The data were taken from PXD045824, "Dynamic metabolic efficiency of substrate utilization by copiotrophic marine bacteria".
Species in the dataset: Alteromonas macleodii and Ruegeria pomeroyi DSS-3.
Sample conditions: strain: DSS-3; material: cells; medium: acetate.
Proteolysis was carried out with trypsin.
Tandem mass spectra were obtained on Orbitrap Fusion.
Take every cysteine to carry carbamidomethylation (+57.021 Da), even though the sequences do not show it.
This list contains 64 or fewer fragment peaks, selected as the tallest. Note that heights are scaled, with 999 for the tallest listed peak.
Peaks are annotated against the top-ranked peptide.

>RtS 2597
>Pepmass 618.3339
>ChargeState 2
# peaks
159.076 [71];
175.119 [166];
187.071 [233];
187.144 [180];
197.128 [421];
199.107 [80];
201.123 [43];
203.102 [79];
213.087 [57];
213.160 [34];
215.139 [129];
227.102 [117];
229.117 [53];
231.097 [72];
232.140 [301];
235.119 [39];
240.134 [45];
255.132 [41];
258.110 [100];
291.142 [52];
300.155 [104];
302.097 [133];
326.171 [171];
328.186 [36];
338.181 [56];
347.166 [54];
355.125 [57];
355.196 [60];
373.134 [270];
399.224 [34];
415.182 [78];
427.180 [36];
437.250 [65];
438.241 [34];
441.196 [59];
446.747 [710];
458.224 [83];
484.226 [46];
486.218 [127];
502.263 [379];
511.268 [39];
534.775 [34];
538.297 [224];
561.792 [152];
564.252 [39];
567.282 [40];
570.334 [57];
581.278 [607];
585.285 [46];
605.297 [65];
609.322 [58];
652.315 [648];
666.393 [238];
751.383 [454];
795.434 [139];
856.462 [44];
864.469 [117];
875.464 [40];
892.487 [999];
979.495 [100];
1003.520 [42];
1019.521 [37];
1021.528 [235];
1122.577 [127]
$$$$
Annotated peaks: 175.119 is y1, 338.181 is y2, 437.250 is y3, 538.297 is y4, 666.393 is y5, 795.434 is y6, 892.487 is y7, 446.747 is y7^2, 1021.528 is y8, 511.268 is y8^2, 1122.577 is y9, 561.792 is y9^2, 215.139 is b2, 875.464 is y7-NH3, 1003.520 is y8-H2O, 502.263 is y8-H2O^2, 197.128 is b2-H2O, 326.171 is b3-H2O, 187.144 is a2, 609.322 is parent-H2O^2, 199.107 is internal-EP-CO, 201.123 is internal-TV, 203.102 is internal-TE-CO, 213.087 is internal-TE-H2O, 227.102 is internal-EP, 231.097 is internal-TE, 355.196 is internal-PEK
Proposed sequence: ITEPEKTVYR, confident
Mods: none
Precursor error: -2.0 ppm
Matched intensity: 54%
Bond coverage: 9 of 9
Protein: SPFH domain/band 7 family protein (SPO2617, Q5LQ79)
Taxon: Ruegeria pomeroyi
Probably co-isolated: ADADLVAPHDGR, charge 2, m/z 618.80; its peaks: 187.071 is b2, 232.140 is y2, 258.110 is b3, 347.166 is y3, 373.134 is b4, 484.226 is y4, 486.218 is b5, 581.278 is y5, 585.285 is b6, 652.315 is y6, 751.383 is y7, 864.469 is y8, 979.495 is y9